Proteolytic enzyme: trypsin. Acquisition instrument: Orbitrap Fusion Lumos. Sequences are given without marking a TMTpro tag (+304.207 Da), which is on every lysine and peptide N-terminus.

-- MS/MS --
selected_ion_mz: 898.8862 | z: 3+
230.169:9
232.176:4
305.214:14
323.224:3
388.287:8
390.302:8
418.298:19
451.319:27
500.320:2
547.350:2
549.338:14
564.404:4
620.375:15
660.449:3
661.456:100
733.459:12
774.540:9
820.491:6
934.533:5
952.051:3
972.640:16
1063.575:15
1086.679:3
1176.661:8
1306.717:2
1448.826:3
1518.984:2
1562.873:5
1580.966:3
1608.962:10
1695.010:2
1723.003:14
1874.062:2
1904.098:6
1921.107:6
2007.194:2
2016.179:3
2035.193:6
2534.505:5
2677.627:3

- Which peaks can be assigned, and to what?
  y1 +K 451.32
y2 +L 564.40
y3 +P 661.46
y4 +I 774.54
y6 +PT 972.64
y7 +N 1086.68
y8 +K 1518.98
b1 +L 418.30
b2 +M 549.34
b3 +A 620.38
b4 +L 733.46
b5 +S 820.49
b6 +N 934.53
b7 +E 1063.58
b8 +I 1176.66
b9 +K 1608.96
b10 +N 1723.00
b12 +PT 1921.11
b12-H2O++ 952.05
b13-H2O 2016.18
a1 390.30
a9 1580.97
a10 1695.01
internal KN 547.35
intact tag 305.21

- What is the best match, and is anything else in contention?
  LMALSNEIKNPTIPLK, very high, 99%

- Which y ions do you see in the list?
  y1, y2, y3, y4, y6, y7 and y8.

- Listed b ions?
  b1, b2, b3, b4, b5, b6, b7, b8, b9, b10 and b12.

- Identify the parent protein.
  Myomesin 2 (Myom2, Q14BI5), residues 1004 to 1019.

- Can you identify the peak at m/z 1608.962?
  The signal at m/z 1608.962 corresponds to b9, namely the first 9 residues (LMALSNEIK), charge 1+.